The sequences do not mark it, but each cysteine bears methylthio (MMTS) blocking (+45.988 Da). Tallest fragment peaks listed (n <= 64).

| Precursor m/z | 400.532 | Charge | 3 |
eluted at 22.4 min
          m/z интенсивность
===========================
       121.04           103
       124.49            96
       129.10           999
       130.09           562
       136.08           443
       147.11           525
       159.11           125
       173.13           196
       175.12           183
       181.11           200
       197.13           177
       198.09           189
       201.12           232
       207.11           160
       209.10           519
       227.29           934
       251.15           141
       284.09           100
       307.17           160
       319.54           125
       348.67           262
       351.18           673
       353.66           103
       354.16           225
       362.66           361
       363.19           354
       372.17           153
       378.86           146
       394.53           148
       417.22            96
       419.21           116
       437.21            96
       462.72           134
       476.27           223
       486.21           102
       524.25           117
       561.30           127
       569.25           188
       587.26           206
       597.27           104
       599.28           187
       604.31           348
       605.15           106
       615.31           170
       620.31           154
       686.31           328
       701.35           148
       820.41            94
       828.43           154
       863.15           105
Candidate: HAYNTHLSEK (confident, 99%)
Elemental formula: C52H78N16O17 | Theoretical neutral mass: 1198.5731 Da | Intensity explained: 54% | Cleavages seen: 8 of 9 | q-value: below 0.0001 | Order not shown by the fragments: H1-A2
Ion assignments: 129.10 -> y1-18, 130.09 -> y1-17, 136.08 -> Y immonium, 147.11 -> y1, 173.13 -> LS-28 internal, 181.11 -> a2, 201.12 -> LS internal, 209.10 -> b2, 251.15 -> HL internal, 307.17 -> y5^2+, 353.66 -> b6-18^2+, 354.16 -> b3-18, 362.66 -> b6^2+, 363.19 -> y3, 372.17 -> b3, 394.53 -> p-18^3+, 419.21 -> b7^2+, 462.72 -> b8^2+, 476.27 -> y4, 486.21 -> b4, 569.25 -> b5-18, 587.26 -> b5, 828.43 -> y7

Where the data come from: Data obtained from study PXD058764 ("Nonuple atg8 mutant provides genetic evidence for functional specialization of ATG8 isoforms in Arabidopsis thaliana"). Biological source: Arabidopsis thaliana. Conditions of this sample: strain: Col-0; material: seedlings, 7-day-old; extract: streptavidin pull-down of biotinylated proteins, on-bead trypsin digest. Proteolysis was carried out with trypsin. Measured on Orbitrap Exploris 480 (HCD).